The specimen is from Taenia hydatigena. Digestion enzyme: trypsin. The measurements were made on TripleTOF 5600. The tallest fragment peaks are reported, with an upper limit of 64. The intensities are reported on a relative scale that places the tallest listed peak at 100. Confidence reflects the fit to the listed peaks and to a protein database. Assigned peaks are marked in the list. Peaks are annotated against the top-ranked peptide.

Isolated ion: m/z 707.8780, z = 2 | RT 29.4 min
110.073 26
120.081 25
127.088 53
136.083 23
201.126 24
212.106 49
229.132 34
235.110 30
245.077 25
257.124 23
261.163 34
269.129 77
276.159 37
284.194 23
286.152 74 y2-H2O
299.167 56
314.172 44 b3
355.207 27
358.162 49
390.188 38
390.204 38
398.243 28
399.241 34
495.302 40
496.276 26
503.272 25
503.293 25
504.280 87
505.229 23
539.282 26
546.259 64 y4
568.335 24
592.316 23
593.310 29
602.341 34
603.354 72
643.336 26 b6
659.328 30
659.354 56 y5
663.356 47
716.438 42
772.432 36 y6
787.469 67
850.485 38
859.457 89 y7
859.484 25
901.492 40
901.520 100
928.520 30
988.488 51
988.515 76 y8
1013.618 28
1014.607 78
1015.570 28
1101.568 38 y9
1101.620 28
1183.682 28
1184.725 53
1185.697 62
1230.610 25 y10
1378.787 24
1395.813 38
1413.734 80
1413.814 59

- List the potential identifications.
  IAELESLLNQER
Certainty: confident, 99%